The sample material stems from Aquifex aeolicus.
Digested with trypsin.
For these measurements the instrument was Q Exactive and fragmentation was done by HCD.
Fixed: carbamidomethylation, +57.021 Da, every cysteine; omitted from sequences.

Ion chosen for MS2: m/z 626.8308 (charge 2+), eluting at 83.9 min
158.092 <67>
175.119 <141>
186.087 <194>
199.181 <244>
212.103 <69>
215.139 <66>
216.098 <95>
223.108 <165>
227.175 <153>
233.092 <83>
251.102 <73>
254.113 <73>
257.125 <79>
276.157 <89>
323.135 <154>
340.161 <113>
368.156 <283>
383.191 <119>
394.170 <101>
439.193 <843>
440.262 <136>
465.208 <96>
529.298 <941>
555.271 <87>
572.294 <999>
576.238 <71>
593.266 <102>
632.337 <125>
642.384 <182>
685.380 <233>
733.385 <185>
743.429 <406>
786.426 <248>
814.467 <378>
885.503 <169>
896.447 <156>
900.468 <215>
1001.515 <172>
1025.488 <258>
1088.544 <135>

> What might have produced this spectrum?
(-17.03)-QAANAATLPGVEK [confident, 99%]

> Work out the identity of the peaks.
529.298 [y5] | 439.193 [b5] | 743.429 [y7] | 814.467 [y8] | 368.156 [b4] | 186.087 [internal-AN] | 642.384 [y6] | 885.503 [y9] | 1088.544 [b12-18] | 383.191 [internal-PGVE] | 340.161 [a4] | 593.266 [b7-18] | 276.157 [y2] | 257.125 [internal-AAN] | 254.113 [b3] | 158.092 [internal-AN-28] | 215.139 [internal-TL]
Further peaks fit a co-eluting peptide: YSTNTLPNWR, 2+, precursor 626.31. Ions: 175.119 [y1] | 251.102 [b2] | 572.294 [y4] | 685.380 [y5] | 786.426 [y6] | 900.468 [y7] | 1001.515 [y8]